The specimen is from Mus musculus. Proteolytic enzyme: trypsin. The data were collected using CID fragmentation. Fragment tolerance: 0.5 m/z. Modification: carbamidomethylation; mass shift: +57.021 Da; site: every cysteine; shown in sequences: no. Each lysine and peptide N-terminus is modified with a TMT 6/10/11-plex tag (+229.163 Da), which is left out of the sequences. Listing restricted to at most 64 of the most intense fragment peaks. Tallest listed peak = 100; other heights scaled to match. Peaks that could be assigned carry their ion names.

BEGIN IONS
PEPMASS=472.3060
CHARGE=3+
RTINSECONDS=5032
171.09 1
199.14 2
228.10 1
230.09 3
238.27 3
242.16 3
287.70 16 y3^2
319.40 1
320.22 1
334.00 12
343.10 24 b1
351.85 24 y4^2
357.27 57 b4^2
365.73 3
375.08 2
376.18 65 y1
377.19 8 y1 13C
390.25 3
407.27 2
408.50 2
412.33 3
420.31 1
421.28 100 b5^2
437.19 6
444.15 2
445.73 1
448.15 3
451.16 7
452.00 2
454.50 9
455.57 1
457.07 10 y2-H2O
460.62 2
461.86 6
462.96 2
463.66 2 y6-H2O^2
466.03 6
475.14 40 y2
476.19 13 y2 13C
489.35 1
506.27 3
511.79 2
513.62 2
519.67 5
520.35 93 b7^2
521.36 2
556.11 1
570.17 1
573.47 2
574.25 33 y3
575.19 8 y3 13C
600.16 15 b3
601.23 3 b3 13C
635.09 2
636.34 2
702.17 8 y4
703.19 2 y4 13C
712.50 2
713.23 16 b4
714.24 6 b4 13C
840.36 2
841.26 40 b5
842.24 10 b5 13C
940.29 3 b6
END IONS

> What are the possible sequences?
{"IQEIQVVK": 0.99}

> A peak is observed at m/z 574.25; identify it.
Peak at m/z 574.25, assigned y3: the last 3 residues (VVK), charge 1+.

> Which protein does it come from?
Large ribosomal subunit protein bL19m (Mrpl19, Q9D338), residues 171 to 178.